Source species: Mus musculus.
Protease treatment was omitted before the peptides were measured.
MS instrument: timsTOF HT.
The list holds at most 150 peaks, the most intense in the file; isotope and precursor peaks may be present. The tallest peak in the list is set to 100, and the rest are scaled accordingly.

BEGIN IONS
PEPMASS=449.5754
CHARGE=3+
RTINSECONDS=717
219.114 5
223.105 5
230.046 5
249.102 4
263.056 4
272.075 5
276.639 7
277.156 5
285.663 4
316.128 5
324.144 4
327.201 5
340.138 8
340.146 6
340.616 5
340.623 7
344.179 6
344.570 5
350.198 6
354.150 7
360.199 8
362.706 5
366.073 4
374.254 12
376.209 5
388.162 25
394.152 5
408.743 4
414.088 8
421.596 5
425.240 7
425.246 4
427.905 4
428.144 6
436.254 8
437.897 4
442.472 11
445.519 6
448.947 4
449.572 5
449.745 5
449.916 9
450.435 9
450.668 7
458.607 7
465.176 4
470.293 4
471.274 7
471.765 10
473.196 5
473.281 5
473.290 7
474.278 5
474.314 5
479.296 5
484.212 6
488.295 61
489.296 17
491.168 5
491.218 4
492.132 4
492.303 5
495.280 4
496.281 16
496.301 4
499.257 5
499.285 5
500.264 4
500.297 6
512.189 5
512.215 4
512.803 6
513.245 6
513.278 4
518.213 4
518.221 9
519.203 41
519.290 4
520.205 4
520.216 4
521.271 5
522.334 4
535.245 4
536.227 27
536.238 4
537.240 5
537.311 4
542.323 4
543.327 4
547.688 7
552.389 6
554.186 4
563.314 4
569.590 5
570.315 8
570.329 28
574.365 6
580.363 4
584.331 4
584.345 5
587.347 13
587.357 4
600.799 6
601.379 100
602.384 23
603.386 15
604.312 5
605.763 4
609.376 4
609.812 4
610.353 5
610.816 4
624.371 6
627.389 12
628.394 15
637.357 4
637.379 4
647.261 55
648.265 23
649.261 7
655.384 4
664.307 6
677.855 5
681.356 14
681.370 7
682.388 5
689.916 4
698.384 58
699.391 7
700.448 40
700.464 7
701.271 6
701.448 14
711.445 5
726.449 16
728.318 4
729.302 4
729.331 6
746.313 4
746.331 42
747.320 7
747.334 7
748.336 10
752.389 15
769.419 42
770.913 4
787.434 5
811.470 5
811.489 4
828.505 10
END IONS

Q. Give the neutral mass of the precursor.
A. It comes to 1345.704 Da, via (m/z − 1.00728) × 3.

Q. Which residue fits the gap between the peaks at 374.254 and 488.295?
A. Gap: 114.041 | Match: asparagine (N) | Residue mass: 114.043

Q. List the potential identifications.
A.
* HSYMQVINARK	0.99

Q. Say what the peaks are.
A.
327.201  VIN internal
374.254  y3
388.162  b3
449.572  precursor³⁺
471.765  y8-NH3²⁺
488.295  y4
489.296  y4 isotope
519.203  b4
520.205  b4 isotope
600.799  b10²⁺
601.379  y5
602.384  y5 isotope
603.386  y5 2nd isotope
647.261  b5
648.265  b5 isotope
700.448  y6
701.448  y6 isotope
728.318  b6-H2O
729.302  b6-NH3
746.331  b6
747.334  b6 isotope
828.505  y7

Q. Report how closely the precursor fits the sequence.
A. The m/z calculates to 449.5714, so the error is +8.8 ppm.

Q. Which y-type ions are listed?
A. y3, y4, y5, y6 and y7.

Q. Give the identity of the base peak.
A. m/z 601.379 is assigned as y5, that is, the last 5 residues (INARK), charge 1+.